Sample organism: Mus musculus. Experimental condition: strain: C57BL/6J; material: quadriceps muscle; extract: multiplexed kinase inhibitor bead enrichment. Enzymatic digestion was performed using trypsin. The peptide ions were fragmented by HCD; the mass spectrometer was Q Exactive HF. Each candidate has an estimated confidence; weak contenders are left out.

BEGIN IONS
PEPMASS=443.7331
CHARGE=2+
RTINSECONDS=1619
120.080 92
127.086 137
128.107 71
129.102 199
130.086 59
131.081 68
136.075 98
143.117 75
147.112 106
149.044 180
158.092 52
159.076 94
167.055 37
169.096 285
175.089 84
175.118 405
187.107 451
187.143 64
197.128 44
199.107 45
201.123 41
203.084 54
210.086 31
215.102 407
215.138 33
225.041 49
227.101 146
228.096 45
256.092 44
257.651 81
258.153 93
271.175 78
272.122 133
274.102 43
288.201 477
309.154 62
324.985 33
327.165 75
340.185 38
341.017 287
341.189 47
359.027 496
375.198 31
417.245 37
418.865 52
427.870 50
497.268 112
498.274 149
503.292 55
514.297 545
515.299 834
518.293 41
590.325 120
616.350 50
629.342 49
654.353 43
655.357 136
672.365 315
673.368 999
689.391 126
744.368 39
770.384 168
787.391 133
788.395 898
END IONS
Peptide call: VDGTPEIR, probability 99%
Share of listed intensity explained: 33% | Source protein: Titin (Ttn, A2ASS6) | Residues: 7931-7938 | Organism: Mus musculus | Neutral mass: 885.452 Da | Stretches of unproven order: none
Interpreted peaks: 175.12 y1, 288.20 y2, 417.25 y3, 514.30 y4, 257.65 y4²⁺, 672.37 y6, 787.39 y7, 215.10 b2, 272.12 b3, 158.09 y1-NH3, 271.18 y2-NH3, 497.27 y4-NH3, 654.35 y6-H2O, 187.11 a2, 256.09 internal DGT-H2O, 274.10 internal DGT, 340.19 internal PEI